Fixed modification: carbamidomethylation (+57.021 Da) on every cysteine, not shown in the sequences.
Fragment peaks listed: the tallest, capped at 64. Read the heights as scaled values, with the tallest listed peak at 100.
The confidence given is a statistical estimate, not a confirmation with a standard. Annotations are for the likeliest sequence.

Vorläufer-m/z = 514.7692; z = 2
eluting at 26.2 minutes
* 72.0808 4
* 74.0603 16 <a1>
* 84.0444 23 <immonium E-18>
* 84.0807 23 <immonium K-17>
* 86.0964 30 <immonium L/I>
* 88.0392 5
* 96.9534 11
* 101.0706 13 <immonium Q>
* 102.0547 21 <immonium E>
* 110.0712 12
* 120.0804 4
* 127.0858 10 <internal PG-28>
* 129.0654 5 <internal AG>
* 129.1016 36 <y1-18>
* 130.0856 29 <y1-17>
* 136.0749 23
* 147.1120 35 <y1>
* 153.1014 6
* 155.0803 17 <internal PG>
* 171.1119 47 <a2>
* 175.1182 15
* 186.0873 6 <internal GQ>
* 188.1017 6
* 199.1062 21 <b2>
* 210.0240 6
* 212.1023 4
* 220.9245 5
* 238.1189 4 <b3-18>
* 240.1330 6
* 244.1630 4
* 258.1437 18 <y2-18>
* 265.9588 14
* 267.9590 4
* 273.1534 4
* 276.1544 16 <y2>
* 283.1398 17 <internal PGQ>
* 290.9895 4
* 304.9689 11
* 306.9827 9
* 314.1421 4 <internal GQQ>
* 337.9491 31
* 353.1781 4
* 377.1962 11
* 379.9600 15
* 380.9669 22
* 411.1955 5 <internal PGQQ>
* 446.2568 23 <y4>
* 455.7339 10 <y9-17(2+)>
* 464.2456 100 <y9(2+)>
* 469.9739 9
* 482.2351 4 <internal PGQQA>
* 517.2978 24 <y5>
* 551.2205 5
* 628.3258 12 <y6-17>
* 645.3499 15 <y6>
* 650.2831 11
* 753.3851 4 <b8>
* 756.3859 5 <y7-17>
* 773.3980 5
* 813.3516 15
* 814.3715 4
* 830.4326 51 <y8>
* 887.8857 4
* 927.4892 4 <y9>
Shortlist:
- TPGQQAGLEK 99%
PTMs: none; Chemical formula: C43H73N13O16; Theoretical neutral mass: 1027.5298 Da; Mass error: -5.8 ppm; Matched intensity: 69%; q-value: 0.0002; Residues whose order the peaks leave open: G3-Q4, G7-L8

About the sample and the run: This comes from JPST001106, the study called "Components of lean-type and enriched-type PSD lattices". Sample details: organism: Rattus norvegicus. The proteins underwent trypsin digestion. For these measurements the instrument was Q Exactive and fragmentation was done by HCD.